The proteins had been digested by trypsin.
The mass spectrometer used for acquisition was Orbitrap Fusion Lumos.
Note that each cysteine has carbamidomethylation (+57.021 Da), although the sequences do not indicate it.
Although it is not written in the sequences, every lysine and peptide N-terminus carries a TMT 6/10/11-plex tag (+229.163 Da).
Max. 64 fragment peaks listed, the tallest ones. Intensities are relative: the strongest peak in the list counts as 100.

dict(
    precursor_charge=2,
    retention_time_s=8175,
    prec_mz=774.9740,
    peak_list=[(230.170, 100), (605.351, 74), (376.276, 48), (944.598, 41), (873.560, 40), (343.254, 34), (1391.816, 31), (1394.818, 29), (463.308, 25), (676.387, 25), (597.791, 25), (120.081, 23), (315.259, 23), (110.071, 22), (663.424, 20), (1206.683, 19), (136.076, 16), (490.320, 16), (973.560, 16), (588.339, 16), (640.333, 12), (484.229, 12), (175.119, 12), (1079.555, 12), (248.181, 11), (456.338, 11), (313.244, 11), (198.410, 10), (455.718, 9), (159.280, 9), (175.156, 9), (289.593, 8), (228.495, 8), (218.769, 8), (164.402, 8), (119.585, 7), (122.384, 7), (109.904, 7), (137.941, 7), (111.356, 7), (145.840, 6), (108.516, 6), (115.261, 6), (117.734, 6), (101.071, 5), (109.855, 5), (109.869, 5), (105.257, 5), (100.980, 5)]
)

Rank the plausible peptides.
LFDAPLSISK 0.99

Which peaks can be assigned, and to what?
intact tag = 230.170; b3 = 605.351; y1 = 376.276; y7 = 944.598; y6 = 873.560; b1 = 343.254; y2 = 463.308; b4 = 676.387; Imm-F = 120.081; a1 = 315.259; y4 = 663.424; y9 = 1206.683; b2 = 490.320; b7 = 973.560

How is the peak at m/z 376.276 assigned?
Identity of m/z 376.276: y1 - the last residue (K), charge 1+.